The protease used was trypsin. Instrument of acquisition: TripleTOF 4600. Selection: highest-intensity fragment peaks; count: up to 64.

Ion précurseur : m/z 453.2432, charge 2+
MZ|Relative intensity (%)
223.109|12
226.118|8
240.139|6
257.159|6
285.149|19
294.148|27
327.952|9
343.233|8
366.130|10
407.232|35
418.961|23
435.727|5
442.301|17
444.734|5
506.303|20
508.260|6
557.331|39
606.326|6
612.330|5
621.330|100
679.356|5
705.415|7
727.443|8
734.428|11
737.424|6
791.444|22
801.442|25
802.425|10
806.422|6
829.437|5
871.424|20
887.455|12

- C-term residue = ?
  K (lysine).

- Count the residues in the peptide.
  Number of residues: 8.

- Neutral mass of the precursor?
  904.472 Da = 2 × (m/z − 1.00728).

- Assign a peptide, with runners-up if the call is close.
  * NGLDVLM(ox)K (very high)

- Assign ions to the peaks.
  a3 at 257.159, y2 at 294.148, y3-CH4SO at 343.233, y3 at 407.232, y4-CH4SO at 442.301, p-NH3²⁺ at 444.734, y4 at 506.303, y5-CH4SO at 557.331, b6 at 612.330, y5 at 621.330, y7 at 791.444

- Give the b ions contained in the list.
  b6.